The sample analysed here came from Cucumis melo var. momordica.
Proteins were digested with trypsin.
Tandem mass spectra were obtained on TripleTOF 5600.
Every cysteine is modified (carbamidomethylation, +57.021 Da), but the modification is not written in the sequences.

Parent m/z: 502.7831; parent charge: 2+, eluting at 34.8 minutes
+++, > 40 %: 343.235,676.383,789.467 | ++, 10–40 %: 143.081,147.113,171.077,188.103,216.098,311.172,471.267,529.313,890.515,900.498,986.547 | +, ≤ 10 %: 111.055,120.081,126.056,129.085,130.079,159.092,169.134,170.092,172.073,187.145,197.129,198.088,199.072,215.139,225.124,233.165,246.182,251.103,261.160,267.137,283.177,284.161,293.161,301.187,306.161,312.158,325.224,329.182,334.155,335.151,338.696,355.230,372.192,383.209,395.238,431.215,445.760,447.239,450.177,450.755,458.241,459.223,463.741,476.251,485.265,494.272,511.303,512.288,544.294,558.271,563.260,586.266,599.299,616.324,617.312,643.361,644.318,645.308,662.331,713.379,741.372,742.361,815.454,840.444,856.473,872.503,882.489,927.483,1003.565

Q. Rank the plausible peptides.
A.
1) NTLFWPVK (99%)

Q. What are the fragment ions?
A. 147.113 is y1 | 246.182 is y2 | 343.235 is y3 | 529.313 is y4 | 676.383 is y5 | 338.696 is y5²⁺ | 789.467 is y6 | 395.238 is y6²⁺ | 890.515 is y7 | 445.760 is y7²⁺ | 216.098 is b2 | 329.182 is b3 | 476.251 is b4 | 662.331 is b5 | 325.224 is y3-H2O | 511.303 is y4-H2O | 512.288 is y4-NH3 | 872.503 is y7-H2O | 198.088 is b2-H2O | 199.072 is b2-NH3 | 311.172 is b3-H2O | 312.158 is b3-NH3 | 458.241 is b4-H2O | 459.223 is b4-NH3 | 644.318 is b5-H2O | 645.308 is b5-NH3 | 741.372 is b6-H2O | 742.361 is b6-NH3 | 840.444 is b7-H2O | 188.103 is a2 | 301.187 is a3 | 494.272 is p-NH3²⁺ | 169.134 is internal PV-CO | 187.145 is internal TL-CO | 197.129 is internal PV | 215.139 is internal TL | 233.165 is internal LF-CO | 261.160 is internal LF | 306.161 is internal FW-CO | 334.155 is internal FW | 383.209 is internal WPV | 447.239 is internal LFW | 544.294 is internal LFWP | 120.081 is imm. F | 159.092 is imm. W

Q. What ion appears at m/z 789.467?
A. mz=789.467; ion=y6; description=the last 6 residues (LFWPVK), charge 1+

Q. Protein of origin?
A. Agglutinin domain-containing protein (E5676_scaffold266G001210, A0A5A7T8Z0), residues 383 to 390 (other genes whose proteins hold it: 3).

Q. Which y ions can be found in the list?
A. y1, y2, y3, y4, y5, y6 and y7.

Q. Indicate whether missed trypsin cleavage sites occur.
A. No.